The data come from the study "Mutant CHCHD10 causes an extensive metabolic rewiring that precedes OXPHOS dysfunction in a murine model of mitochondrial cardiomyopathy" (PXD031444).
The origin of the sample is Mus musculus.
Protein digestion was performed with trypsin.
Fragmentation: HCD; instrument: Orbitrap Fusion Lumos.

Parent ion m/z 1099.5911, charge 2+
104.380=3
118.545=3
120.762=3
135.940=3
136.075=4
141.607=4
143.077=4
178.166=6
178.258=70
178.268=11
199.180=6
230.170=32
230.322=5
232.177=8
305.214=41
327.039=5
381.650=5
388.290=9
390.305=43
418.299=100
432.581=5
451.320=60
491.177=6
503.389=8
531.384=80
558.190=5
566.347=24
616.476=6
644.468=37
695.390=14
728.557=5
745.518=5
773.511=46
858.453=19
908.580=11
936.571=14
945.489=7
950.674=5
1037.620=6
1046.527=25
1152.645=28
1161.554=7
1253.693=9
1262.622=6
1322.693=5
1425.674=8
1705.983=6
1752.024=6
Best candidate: (tmtpro)-LLLEYTDTSYEDK(tmtpro) (confidence 0.99)
Mods: a TMTpro tag on the N-terminus and a TMTpro tag on K13
Calculated mass: 2197.1651 Da
Error: +1.1 ppm
Backbone bonds with an ion: 12 of 12
Residues the ladder does not order: none
Annotated peaks: 418.299 b(1) | 531.384 b(2) | 451.320 y(1) | 773.511 b(4) | 390.305 a(1) | 305.214 tag ion | 644.468 b(3) | 1152.645 b(7) | 1046.527 y(6) | 566.347 y(2) | 858.453 y(4) | 936.571 b(5) | 695.390 y(3) | 908.580 a(5) | 1253.693 b(8) | 503.389 a(2) | 1425.674 y(9) | 1161.554 y(7) | 945.489 y(5) | 616.476 a(3) | 1037.620 b(6) | 745.518 a(4) | 136.075 imm. Y